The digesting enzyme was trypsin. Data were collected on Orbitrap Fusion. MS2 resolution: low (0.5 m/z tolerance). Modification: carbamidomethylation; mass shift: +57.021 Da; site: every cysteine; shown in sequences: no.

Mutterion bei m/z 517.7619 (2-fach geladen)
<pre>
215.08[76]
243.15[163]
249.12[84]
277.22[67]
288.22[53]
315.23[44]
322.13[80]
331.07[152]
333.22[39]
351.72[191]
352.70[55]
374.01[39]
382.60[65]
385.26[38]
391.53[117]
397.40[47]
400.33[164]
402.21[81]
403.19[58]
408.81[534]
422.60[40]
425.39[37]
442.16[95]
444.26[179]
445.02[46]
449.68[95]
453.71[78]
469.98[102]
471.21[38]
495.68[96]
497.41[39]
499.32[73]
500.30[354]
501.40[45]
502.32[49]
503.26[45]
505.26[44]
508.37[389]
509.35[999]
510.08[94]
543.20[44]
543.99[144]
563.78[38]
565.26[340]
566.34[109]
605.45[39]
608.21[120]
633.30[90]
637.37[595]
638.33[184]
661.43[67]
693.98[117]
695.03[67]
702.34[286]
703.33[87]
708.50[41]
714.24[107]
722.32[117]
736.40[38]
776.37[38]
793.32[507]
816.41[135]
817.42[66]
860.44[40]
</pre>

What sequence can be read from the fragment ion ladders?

The precursor sits at m/z 517.7619 with charge 2+, so the neutral mass is 1033.509 Da.

y ions: C-terminus first, starting mass water plus a proton (19.018):
y2 288.22: +269.20 = a gap (could be L/I + R, in either order)
y3 402.21: +113.99 = N
y4 565.26: +163.05 = Y
y5 702.34: +137.08 = H
y6 816.41: +114.07 = N
MH+ exceeds the last y ion by 218.11, corresponding to a gap (could be A + F, or A + M(+15.99), or M + S, in either order)

Beginning at a proton (1.007), read the b ions from the N-terminus:
b ion 333.22: +332.21 = unidentified residues
b ion 633.30: +300.08 = a gap (could be H + Y, or N + W, in either order)
b ion 860.44: +227.14 = a gap (could be A + R, or K/Q + V, or L/I + N, in either order)
Going from the last b ion to the whole peptide (MH+ minus water): 156.07 = R

b 860.44 plus y 288.22 differs from the neutral mass plus two protons by 113.14 = L/I

These singly charged ions give only part of the sequence: [218.11 Da]NHYNLR. Each L may be isoleucine.

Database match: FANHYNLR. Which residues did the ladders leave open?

The gap of 218.11 is FA, calculated 218.106.
Calculated mass 1033.509 Da; observed 1033.509 Da.

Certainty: 99%
Fragment annotation: 288.22: y2, 402.21: y3, 565.26: y4, 702.34: y5, 351.72: y5 2+, 816.41: y6, 408.81: y6 2+, 444.26: y7 2+, 333.22: b3, 633.30: b5, 860.44: b7, 385.26: y3-NH3, 315.23: b3-H2O, 508.37: prec-H2O 2+, 566.34: y4 isotope, 703.33: y5 isotope, 817.42: y6 isotope